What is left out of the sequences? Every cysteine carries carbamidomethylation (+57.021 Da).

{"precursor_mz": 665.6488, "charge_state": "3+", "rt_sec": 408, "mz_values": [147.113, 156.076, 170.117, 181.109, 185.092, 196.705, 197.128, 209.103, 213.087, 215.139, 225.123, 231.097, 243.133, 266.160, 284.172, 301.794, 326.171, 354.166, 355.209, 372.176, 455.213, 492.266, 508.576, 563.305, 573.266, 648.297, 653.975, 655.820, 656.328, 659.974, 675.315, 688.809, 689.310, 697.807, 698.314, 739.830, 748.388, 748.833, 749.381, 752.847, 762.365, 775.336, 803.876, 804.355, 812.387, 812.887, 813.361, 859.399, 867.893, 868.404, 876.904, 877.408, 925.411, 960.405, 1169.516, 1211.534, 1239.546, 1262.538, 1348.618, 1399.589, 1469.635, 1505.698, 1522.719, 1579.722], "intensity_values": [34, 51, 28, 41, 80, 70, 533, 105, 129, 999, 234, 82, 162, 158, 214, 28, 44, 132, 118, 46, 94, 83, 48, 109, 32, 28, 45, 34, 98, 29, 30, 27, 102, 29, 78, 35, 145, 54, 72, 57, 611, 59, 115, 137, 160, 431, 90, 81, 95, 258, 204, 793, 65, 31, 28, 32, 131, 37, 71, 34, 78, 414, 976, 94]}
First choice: EIETPDRYNEGQAHAHK
Conf.: very strong
Calculated mass: 1993.9242 Da; Bonds covered: 10 of 16; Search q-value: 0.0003; From protein: Uncharacterized protein (SMACR_05766, A0A8S8ZQQ4); Residues: 52-68; Specificity: one end was not made by the enzyme; Order taken from the database: E1-I2, P5-D6, R7-E10, G11-Q12
Matched peaks:
* 215.139 = a2
* 1522.719 = y13
* 1505.698 = y13-NH3
* 868.404 = y15-NH3 2+
* 225.123 = b2-H2O
* 284.172 = y2
* 876.904 = y15 2+
* 243.133 = b2
* 812.387 = y14 2+
* 266.160 = y2-H2O
* 748.388 = y7
* 354.166 = b3-H2O
* 213.087 = internal PD
* 355.209 = y3
* 803.876 = y14-NH3 2+
* 563.305 = y5
* 209.103 = internal AH
* 867.893 = y15-H2O 2+
* 455.213 = b4-H2O
* 492.266 = y4
* 231.097 = internal ET
* 185.092 = internal PD-CO
* 775.336 = internal PDRYNE
* 752.847 = y13-H2O 2+
* 372.176 = b3
* 181.109 = internal AH-CO
* 147.113 = y1
* 655.820 = y11 2+
* 659.974 = p-NH3 3+

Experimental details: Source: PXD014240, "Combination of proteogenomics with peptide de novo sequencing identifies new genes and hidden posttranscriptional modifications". Organism of origin: Sordaria macrospora. Proteolysis: trypsin.